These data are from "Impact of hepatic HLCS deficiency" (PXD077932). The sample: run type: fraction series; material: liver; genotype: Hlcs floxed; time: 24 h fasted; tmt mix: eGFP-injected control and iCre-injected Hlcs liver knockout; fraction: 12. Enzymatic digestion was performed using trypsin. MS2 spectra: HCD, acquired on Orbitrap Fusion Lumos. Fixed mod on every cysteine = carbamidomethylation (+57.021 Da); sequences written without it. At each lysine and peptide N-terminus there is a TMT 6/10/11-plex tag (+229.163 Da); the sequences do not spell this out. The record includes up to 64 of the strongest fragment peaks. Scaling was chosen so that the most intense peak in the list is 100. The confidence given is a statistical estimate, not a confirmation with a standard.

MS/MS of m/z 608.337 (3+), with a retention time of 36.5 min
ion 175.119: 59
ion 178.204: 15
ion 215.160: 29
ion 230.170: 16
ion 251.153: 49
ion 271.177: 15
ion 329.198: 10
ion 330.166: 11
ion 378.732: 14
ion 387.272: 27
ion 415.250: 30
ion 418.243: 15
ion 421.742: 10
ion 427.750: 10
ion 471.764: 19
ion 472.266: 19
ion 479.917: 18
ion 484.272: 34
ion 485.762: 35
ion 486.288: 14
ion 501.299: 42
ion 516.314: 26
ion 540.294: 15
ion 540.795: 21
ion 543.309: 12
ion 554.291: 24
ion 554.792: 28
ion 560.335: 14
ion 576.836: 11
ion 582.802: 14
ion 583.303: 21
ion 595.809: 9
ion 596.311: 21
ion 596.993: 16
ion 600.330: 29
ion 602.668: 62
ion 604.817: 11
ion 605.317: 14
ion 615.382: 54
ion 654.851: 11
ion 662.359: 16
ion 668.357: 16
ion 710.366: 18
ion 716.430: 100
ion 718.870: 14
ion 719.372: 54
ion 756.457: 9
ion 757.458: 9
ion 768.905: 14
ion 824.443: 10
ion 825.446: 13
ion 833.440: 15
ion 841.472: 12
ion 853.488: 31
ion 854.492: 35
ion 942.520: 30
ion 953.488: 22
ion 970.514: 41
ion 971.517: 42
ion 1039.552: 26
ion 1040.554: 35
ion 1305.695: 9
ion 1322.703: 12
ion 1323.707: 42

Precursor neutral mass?
Taking the proton mass 1.00728 off the m/z and then multiplying by 3 gives 1821.989 Da.

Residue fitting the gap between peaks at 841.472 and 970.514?
The gap amounts to 129.042; the matching residue is glutamate (E) at residue mass 129.043.

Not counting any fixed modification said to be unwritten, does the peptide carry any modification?
None to report.

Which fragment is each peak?
716.43 → y_6
175.12 → y_1
615.38 → y_5
719.37 → y_13(2+)
251.15 → b_2(2+)
971.52 → b_7+i
501.30 → b_2
970.51 → b_7
485.76 → b_7(2+)
484.27 → b_2-17
853.49 → y_7
942.52 → a_7
554.79 → b_8(2+)+i
387.27 → y_3
1039.55 → y_9
516.31 → y_4
554.29 → b_8(2+)
953.49 → b_7-17
479.92 → y_13(3+)
668.36 → b_4-17
230.17 → whole tag
418.24 → y_7-18(2+)
271.18 → y_2-17
605.32 → b_9(2+)+i
718.87 → b_11(2+)
1322.70 → y_12
841.47 → b_6
330.17 → internal TVE
604.82 → b_9(2+)
824.44 → b_6-17
595.81 → b_9-18(2+)

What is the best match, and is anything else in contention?
1. RDPSVGEHTVEVLR (near certain)